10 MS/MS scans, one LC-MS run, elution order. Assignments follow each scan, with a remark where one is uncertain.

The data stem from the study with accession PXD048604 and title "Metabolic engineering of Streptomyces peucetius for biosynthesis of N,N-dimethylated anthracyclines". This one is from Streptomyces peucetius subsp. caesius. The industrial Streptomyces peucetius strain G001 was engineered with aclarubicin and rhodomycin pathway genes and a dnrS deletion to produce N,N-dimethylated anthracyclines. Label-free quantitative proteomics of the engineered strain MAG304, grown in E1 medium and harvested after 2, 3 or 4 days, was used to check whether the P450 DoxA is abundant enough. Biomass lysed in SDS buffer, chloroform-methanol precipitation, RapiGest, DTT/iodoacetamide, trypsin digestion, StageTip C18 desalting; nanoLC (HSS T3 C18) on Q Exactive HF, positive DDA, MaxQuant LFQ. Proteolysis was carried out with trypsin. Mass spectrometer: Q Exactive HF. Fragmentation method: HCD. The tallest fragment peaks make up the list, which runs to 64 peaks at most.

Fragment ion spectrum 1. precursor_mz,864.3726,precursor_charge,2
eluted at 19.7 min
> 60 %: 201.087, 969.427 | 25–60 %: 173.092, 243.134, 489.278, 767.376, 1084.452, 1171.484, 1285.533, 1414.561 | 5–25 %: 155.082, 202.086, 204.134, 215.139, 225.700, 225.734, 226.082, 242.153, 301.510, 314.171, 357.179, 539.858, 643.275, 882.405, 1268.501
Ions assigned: a2 173.092; b2 201.087; y1 204.134; internal EI-CO 215.139; internal EI 243.134; b3 314.171; internal IEN 357.179; y3 489.278; y10^2+ 643.275; y5 767.376; y6 882.405; y7 969.427; y8 1084.452; y9 1171.484; y10-NH3 1268.501; y10 1285.533; y11 1414.561
Candidates, best first:
  AEIENSDSDYDREK[+57.0215] (likely, 70%)
  AEIENSDSDYDRE[+57.0215]K (long shot, 5%)

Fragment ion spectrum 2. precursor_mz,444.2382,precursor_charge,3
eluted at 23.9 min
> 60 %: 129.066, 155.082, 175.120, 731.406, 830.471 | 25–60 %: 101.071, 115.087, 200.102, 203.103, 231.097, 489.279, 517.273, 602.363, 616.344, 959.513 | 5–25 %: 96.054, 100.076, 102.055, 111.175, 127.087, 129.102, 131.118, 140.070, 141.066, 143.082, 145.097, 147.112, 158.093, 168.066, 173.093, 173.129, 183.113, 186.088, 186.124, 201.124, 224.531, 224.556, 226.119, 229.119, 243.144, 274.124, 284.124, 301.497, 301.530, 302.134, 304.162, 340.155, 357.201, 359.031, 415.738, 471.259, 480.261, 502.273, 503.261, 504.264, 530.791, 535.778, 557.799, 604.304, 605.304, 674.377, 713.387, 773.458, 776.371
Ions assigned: a2 101.071; immonium E 102.055; internal AA-CO 115.087; b2 129.066; internal AA 143.082; internal AT-CO 145.097; internal AT-H2O 155.082; y1-NH3 158.093; internal AT 173.093; y1 175.120; b3 200.102; internal EV-CO 201.124; internal TE-CO 203.103; internal EV 229.119; internal TE 231.097; internal ATE-H2O 284.124; internal ATE 302.134; y2 304.162; y5-H2O^2+ 357.201; y6^2+ 415.738; y7^2+ 480.261; y3 489.279; y8^2+ 530.791; y4 602.363; y5-H2O 713.387; y5 731.406; y6 830.471; y7 959.513
Candidates, best first:
  AGAATEVELK[+57.0215]ER (likely, 75%)

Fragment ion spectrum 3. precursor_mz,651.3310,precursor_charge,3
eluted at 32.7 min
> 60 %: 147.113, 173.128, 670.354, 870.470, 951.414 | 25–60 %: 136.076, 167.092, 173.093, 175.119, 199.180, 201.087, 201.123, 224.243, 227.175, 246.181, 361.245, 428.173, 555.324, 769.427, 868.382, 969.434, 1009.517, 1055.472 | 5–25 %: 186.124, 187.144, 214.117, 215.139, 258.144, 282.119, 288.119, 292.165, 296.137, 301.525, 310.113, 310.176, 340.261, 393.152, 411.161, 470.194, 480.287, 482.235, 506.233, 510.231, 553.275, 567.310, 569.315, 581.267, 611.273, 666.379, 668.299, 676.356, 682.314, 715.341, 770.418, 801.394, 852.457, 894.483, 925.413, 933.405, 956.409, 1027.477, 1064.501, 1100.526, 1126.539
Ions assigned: y1 147.113; a2 173.093; b2 201.087; internal TAD 288.119; internal GHT 296.137; internal DGH 310.113; y3 361.245; internal DGHT 411.161; internal VSH[+57.0215]T 482.235; internal EVSH[+57.0215] 510.231; a5 553.275; y5 555.324; b5 581.267; y6 670.354; b6 682.314; y7 769.427; y8-H2O 852.457; b8 868.382; y8 870.470; b9-H2O 951.414; b9 969.434; b10-H2O 1064.501
Candidates, best first:
  AEVSH[+57.0215]TADTITVDGHTIK (likely, 65%)

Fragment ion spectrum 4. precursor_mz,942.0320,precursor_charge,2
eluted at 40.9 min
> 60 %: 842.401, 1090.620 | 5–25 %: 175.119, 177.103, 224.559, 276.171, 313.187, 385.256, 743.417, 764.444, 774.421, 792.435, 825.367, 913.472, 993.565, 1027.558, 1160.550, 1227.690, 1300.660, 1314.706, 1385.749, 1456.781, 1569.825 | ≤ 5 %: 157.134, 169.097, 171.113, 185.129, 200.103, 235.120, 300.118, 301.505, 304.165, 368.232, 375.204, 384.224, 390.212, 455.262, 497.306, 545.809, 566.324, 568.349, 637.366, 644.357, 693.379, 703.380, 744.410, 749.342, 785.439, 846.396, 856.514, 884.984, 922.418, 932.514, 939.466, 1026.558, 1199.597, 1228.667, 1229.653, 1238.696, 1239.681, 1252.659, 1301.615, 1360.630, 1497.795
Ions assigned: a2 157.134; y1 175.119; b2 185.129; internal AQ 200.103; internal HP 235.120; b3 313.187; y3-NH3 368.232; internal AQLA 384.224; y3 385.256; b5 497.306; y9^2+ 545.809; b6 568.349; b7-H2O 637.366; y5 644.357; y12^2+ 693.379; y6 743.417; a8 764.444; b8-H2O 774.421; y14^2+ 785.439; b8 792.435; y7 856.514; y16^2+ 884.984; parent-H2O^2+ 932.514; y8 993.565; b10 1026.558; b10 isotope 1027.558; y9 1090.620; y10 1227.690; b12 1238.696; y11 1314.706; y12 1385.749; y13 1456.781; b14 1497.795
Candidates, best first:
  IAQLAASHPHLVC[+57.0215]VPIR with an M+1 precursor (near certain, 99%)
Mods: carbamidomethylation on C13
Intensity explained: 53%
Order taken from the database: C13-V14, P15-I16

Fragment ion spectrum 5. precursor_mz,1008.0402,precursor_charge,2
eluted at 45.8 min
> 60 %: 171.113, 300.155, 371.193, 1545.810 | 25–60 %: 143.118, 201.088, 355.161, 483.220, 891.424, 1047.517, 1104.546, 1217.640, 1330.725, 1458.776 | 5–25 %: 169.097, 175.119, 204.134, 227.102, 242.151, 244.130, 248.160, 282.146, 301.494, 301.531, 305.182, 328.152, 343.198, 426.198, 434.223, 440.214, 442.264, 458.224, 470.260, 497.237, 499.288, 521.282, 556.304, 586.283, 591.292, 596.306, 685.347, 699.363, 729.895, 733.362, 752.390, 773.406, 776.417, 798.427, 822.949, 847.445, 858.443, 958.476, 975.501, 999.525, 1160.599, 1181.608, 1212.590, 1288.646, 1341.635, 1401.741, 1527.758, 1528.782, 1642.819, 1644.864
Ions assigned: a2 143.118; b2 171.113; internal EA 201.088; y1 204.134; internal GAL 242.151; internal KD 244.130; b3-H2O 282.146; b3 300.155; y2 305.182; a4 343.198; b4 371.193; y3 434.223; a5 442.264; b5 470.260; b7-H2O 596.306; b8 685.347; y13^2+ 729.895; y14^2+ 773.406; y6 776.417; b9 798.427; y15^2+ 822.949; y7 847.445; y8-NH3 958.476; y8 975.501; parent-NH3^2+ 999.525; y9 1104.546; y10 1217.640; y11 1330.725; y12 1401.741; y13 1458.776; y14-NH3 1528.782; y14 1545.810; y15 1644.864
Candidates, best first:
  AVEAVSGALLEQAKDVETK[+57.0215] (long shot, 35%)
  AVEAVSGALLEQAK[+57.0215]DVETK (long shot, 30%)
  AVEAVSGALLEQAKDVE[+57.0215]TK (long shot, 10%)

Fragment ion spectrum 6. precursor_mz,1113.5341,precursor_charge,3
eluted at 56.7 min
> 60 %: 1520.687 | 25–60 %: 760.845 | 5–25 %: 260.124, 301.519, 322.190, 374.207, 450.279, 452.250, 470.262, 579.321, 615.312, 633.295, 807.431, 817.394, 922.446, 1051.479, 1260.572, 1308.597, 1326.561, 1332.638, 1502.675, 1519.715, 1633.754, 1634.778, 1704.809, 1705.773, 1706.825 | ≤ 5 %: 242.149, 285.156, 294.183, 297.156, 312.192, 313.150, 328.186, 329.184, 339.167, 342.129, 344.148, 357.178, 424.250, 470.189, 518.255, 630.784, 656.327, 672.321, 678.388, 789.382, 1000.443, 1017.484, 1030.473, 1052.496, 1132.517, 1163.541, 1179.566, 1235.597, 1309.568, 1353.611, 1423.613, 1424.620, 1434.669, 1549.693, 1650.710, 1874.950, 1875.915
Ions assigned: internal AGI 242.149; b3 260.124; internal TPI-H2O 294.183; internal TPI 312.192; y2 322.190; internal VLD 328.186; a4 329.184; b4-H2O 339.167; internal PDE 342.129; internal LDD 344.148; b4 357.178; internal PIY 374.207; y3 450.279; b5-H2O 452.250; internal PDEQ 470.189; b5 470.262; y4 579.321; b6-H2O 615.312; y5 678.388; y12^2+ 760.845; y6 807.431; y13^2+ 817.394; y7 922.446; b11-H2O 1030.473; y9 1179.566; y10 1308.597; y11 1423.613; y11 isotope 1424.620; y12-H2O 1502.675; b16 1519.715; y12 1520.687; y13 1633.754; y14 1704.809; y16 1874.950
Candidates, best first:
  TGTPIYGSDGVLDDAGIAIPDEQEDEVEKFR with an M+2 precursor (near certain, 99%)
Mods: none
Intensity explained: 66%
Protein's organism: Streptomyces peucetius
Order taken from the database: T1-T3, Y6-A15, Q23-E24, F30-R31

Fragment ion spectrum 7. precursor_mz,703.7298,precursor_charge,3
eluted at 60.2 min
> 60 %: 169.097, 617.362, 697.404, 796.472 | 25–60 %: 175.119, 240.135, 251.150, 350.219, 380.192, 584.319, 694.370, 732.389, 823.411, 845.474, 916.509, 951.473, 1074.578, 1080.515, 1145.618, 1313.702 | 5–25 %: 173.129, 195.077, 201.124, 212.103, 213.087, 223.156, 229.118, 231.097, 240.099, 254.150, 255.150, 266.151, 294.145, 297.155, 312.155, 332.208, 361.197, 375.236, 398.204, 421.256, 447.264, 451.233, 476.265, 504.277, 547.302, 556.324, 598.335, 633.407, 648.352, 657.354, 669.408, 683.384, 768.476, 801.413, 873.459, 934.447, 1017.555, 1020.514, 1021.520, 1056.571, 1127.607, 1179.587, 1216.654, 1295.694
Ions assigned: internal PA 169.097; internal TV-CO 173.129; y1 175.119; internal TV 201.124; a2 223.156; internal LD 229.118; internal PAA 240.135; b2 251.150; internal PAAG 297.155; b3-H2O 332.208; b3 350.219; y3 375.236; internal PAAGT 398.204; b4 421.256; b8^2+ 447.264; a5 556.324; b5 584.319; y5 617.362; y13-H2O^2+ 648.352; y13^2+ 657.354; a6 669.408; b6 697.404; y6 732.389; a7 768.476; b7 796.472; y7 845.474; y8 916.509; y9 1017.555; y10-H2O 1056.571; y10 1074.578; y11-H2O 1127.607; y11 1145.618; y12 1216.654; y13-H2O 1295.694; y13 1313.702
Candidates, best first:
  HLVAYLVPAAGTALDVE[+14.0157]TVR (long shot, 35%)
  HLVAYLVPAAGTALD[+14.0157]VETVR (long shot, 20%)

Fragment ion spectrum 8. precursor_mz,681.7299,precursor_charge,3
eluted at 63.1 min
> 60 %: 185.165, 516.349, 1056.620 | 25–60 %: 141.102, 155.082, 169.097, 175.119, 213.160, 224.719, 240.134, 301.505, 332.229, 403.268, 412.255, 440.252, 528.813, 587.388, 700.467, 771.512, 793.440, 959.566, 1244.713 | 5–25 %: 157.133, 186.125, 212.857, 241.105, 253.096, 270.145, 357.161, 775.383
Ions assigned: internal PA-CO 141.102; internal PG 155.082; internal PA 169.097; a2 185.165; b2 213.160; internal PAT 270.145; y2 332.229; internal PGMA 357.161; y3 403.268; internal PATGL 440.252; y4 516.349; y10^2+ 528.813; y5 587.388; y6 700.467; y7 771.512; y9 959.566; y10 1056.620; y12 1244.713
Candidates, best first:
  VLPATGLFSTPGMALALAK[+57.0215]K (likely, 65%)
  VLPATGLFSTPGMALALAKK[+57.0215] (long shot, 10%)

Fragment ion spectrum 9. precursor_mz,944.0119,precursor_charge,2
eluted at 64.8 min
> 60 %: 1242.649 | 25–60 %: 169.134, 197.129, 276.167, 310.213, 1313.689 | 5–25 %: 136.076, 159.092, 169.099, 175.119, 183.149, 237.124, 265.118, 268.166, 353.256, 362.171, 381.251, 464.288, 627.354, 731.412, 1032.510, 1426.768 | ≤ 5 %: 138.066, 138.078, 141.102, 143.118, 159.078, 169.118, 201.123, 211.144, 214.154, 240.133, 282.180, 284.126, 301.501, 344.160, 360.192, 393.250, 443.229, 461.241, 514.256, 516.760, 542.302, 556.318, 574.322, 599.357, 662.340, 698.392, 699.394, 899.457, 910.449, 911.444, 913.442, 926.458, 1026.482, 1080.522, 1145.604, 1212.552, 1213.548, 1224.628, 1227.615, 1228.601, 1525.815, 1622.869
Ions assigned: immonium Y 136.076; internal AP-CO 141.102; immonium W 159.092; internal AP 169.099; internal PV-CO 169.134; y1 175.119; internal PL-CO 183.149; internal PV 197.129; internal PL 211.144; a2 237.124; b2 265.118; y2 276.167; internal LAP 282.180; internal PVL 310.213; b3-H2O 344.160; internal YPV 360.192; b3 362.171; internal PVLA 381.251; b4-H2O 443.229; b4 461.241; y9^2+ 516.760; b5-H2O 556.318; b5 574.322; b6-H2O 627.354; y6 662.340; y9 1032.510; y10 1145.604; y11-H2O 1224.628; y11 1242.649; y12 1313.689; y13 1426.768
Candidates, best first:
  TYPVLAPLPSWGLTDTR (very likely, 90%)
Mods: none
Intensity explained: 80%
Order taken from the database: T1-Y2, P9-W11, G12-D15

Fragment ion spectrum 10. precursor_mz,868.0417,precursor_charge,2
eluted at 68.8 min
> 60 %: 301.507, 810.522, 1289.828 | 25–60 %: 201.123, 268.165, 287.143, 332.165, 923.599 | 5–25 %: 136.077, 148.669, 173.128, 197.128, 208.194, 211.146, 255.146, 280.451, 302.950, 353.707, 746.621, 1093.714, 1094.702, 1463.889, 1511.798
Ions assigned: a2 173.128; internal PV 197.128; b2 201.123; internal LP 211.146; internal PVA 268.165; b3 332.165; y8 810.522; y9 923.599; y11 1093.714; y13 1289.828
Candidates, best first:
  SLMLPVAVLPAAALLVR with an M+1 precursor (very likely, 90%)
Mods: none
Intensity explained: 62%
Order taken from the database: S1-L2, P5-V6, A7-V8, P10-R17